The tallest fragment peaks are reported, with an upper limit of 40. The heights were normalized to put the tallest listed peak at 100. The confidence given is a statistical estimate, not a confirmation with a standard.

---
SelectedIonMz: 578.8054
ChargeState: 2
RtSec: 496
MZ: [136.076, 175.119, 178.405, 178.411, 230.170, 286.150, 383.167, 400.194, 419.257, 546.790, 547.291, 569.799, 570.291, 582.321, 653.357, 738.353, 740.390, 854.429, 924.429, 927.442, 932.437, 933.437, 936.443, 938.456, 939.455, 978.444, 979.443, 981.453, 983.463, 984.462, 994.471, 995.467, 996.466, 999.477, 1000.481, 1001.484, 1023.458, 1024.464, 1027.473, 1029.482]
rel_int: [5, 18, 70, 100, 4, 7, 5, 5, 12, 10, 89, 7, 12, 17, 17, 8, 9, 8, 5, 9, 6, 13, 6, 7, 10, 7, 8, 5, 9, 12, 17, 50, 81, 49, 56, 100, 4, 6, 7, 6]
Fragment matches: 175.119 = y1 +R; 738.353 = y6; 419.257 = b1 +[TMTpro]-N; 582.321 = b2 +Y; 653.357 = b3 +A; 740.390 = b4 +S; 854.429 = b5 +N; 286.150 = y2-NH3; 400.194 = y3-NH3; 569.799 = prec-H2O²⁺; 570.291 = prec-NH3²⁺; 136.076 = imm Y
Possible sequences:
- [TMTpro]-NYASNQR - 85%
Modified residues: a TMTpro tag on the N-terminus
Formula: C42[13C]7H78N14[15N]2O16
Theoretical neutral mass: 1155.5957 Da
Precursor error: +0.5 ppm
Explained intensity: 14%
Backbone bonds with an ion: 6 of 6
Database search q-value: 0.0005
Precursor neutral mass: 1155.596 Da
Cleavage: one end was not made by the enzyme
Order taken from the database: none

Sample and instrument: Sample origin: Homo sapiens. Sample conditions: strain: HCT116; material: cell lysate; extract: soluble fraction after 48-58 °C heat gradient; multiplexed treatments: water control, O-acetyl-ADP-ribose, ADP-ribose, nicotinamide, NAD, AMP (1 mM each). The digest was prepared with trypsin. Instrument: Orbitrap Fusion Lumos, HCD.